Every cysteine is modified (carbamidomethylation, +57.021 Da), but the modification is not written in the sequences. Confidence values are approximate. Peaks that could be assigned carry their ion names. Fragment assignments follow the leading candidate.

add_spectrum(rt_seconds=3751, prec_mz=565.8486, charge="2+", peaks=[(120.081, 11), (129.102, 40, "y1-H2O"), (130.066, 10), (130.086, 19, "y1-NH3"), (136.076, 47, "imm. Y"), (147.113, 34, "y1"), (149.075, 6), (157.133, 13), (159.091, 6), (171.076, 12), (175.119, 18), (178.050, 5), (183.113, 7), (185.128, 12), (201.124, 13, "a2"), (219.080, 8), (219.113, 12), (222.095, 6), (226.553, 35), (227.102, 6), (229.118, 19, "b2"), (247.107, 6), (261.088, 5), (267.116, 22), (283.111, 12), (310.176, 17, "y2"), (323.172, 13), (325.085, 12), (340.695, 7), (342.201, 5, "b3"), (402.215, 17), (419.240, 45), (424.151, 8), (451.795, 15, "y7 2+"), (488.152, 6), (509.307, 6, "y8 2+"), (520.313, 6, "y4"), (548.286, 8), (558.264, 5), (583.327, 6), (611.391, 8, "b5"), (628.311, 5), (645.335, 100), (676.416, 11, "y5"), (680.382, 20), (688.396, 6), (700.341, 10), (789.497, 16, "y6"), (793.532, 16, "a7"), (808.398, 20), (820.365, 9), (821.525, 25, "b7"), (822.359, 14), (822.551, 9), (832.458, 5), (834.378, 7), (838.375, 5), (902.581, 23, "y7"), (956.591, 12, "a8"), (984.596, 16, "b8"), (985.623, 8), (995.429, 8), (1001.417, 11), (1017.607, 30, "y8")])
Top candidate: LDLLRPIYK [very strong, 99%]
PTMs: none
Chemical formula: C54H91N13O13
Mass error: -2.9 ppm
Backbone bonds with an ion: 7 of 8
Neutral mass: 1129.683 Da
Order taken from the database: P6-I7

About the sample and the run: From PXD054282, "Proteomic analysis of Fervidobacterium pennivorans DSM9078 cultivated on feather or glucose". Sample origin: Fervidobacterium pennivorans DSM 9078. The sample: strain: DSM 9078; genome: CP003260. Enzymatic digestion was performed using trypsin. Data were collected on Orbitrap Exploris 480.